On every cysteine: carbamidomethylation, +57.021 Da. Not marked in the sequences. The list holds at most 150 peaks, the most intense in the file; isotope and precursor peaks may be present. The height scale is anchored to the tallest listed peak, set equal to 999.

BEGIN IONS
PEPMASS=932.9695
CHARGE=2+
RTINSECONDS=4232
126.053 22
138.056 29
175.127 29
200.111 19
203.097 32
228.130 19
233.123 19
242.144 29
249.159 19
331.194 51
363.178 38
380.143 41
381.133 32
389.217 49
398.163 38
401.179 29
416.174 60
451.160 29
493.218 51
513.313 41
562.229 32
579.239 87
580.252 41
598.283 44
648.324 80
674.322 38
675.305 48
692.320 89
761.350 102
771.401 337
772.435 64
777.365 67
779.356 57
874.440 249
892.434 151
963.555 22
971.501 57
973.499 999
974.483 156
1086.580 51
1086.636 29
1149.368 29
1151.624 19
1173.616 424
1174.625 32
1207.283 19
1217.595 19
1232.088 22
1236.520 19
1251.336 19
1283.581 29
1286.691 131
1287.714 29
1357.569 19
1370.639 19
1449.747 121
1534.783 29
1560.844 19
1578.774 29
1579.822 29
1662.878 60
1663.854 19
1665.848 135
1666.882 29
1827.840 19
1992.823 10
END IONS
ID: AQSEYISIPVEGPYKPS
Confidence: 0.99
Alternative assignments: none
Modified residues: none
Elemental formula: C85H129N19O28
Precursor mass error: -0.5 ppm
Share of listed intensity explained: 67%
Measured neutral mass: 1863.924 Da
Specificity: one end was not made by the enzyme
Peak assignments: 203.10 y2; 331.19 y3; 380.14 internal SEY; 389.22 internal PYK; 398.16 b4-H2O; 416.17 b4; 579.24 b5; 648.32 y6; 674.32 b6-H2O; 675.31 b6-NH3; 692.32 b6; 761.35 b7-H2O; 777.37 y7; 779.36 b7; 874.44 b8-H2O; 892.43 b8; 971.50 b9-H2O; 973.50 y9; 1086.58 y10; 1173.62 y11; 1174.63 y11 iso1; 1217.60 b11; 1286.69 y12; 1449.75 y13; 1578.77 y14; 1665.85 y15

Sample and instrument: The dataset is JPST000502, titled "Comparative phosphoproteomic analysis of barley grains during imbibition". The sample: organism: Hordeum vulgare; strain: Golden Promise; material: embryo; extract: phosphopeptide enrichment (HAMMOC, titania). Protein cleavage by trypsin. Run on TripleTOF 5600.